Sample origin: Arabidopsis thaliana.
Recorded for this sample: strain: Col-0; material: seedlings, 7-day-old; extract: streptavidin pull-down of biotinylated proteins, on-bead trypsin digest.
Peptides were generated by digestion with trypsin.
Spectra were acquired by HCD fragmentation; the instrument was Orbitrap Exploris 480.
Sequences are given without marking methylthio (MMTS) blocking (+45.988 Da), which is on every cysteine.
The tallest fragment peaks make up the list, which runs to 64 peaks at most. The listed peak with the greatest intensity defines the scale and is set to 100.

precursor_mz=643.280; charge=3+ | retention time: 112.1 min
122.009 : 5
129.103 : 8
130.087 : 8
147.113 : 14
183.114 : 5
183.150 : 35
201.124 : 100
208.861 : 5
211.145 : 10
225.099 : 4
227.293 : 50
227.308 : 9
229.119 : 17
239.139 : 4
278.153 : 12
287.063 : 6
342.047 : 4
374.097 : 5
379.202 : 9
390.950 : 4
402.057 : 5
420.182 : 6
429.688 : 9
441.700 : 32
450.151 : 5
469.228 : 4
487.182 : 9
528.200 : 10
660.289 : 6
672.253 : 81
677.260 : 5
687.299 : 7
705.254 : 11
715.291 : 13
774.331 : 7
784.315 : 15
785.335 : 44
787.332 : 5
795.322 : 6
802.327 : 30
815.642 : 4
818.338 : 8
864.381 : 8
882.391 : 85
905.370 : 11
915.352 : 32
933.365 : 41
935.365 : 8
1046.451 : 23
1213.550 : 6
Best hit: DLSLCHSMIPLGSCTMK - high, 99%
PTMs: only the fixed ones
Elemental formula: C78H134N20O24S6
Calculated mass: 1926.8204 Da
Intensity explained: 81%
Bonds covered: 11 of 16
Peak labels: 129.103 -> y1-H2O | 130.087 -> y1-NH3 | 147.113 -> y1 | 183.150 -> internal IP-CO | 201.124 -> a2 | 211.145 -> internal IP | 225.099 -> internal HS | 229.119 -> b2 | 278.153 -> y2 | 287.063 -> internal CH | 374.097 -> internal CHS | 379.202 -> y3 | 441.700 -> y8++ | 469.228 -> internal HSMI | 487.182 -> internal SLCH | 528.200 -> y4 | 672.253 -> y6 | 687.299 -> a6 | 715.291 -> b6 | 774.331 -> a7 | 784.315 -> b7-H2O | 785.335 -> y7 | 802.327 -> b7 | 864.381 -> y8-H2O | 882.391 -> y8 | 905.370 -> a8 | 915.352 -> b8-H2O | 933.365 -> b8 | 1046.451 -> b9 | 1213.550 -> y11